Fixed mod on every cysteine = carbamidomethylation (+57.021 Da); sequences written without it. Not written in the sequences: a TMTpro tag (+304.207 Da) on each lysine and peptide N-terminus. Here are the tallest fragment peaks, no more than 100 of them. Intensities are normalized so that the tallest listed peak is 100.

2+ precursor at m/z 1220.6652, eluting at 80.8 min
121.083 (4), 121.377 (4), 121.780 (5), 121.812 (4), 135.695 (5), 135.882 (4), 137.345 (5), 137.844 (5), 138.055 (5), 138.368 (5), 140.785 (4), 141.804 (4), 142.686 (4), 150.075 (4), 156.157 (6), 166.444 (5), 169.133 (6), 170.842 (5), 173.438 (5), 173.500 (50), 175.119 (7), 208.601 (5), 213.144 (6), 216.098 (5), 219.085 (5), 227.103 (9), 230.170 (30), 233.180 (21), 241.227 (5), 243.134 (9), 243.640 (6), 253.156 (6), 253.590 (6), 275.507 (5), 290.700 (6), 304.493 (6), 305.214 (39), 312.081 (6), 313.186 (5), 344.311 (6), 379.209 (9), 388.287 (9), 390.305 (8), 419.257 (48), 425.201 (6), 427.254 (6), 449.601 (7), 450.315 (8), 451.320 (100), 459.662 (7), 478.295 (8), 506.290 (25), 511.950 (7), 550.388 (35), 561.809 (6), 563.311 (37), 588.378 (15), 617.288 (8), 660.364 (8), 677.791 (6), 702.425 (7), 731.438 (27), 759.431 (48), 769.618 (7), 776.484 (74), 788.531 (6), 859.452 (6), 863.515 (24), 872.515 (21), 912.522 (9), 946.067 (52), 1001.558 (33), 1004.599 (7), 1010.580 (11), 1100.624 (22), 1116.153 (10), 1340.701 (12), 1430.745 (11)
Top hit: NSGPVLEVNTDFSPEVK
How sure: high
Mods: only the fixed ones | Molecular formula: C96[13C]14H176N22[15N]4O35 | Calculated mass: 2439.3143 Da | Mass error: +0.7 ppm | Source protein: Serine/arginine repetitive matrix 2 (Srrm2, A0A8I6A2Y2) | Organism: Rattus norvegicus | Measured neutral mass: 2439.316 Da
Fragment annotation: 451.32 -> y1, 776.48 -> y4, 759.43 -> b5, 419.26 -> b1, 305.21 -> cleaved tag, 563.31 -> b3, 550.39 -> y2, 1001.56 -> b7, 731.44 -> a5, 506.29 -> b2, 863.52 -> y5, 1100.62 -> b8, 872.52 -> b6, 1340.70 -> y9, 1010.58 -> y6, 1430.75 -> b11, 227.10 -> PE internal, 243.13 -> LE internal, 478.30 -> a2, 660.36 -> b4, 216.10 -> NT internal

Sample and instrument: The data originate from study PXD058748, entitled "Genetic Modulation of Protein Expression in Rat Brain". Origin (species): Rattus norvegicus. Sample conditions: material: whole brain. Proteolysis was carried out with trypsin. For these measurements the instrument was Orbitrap Fusion and fragmentation was done by HCD.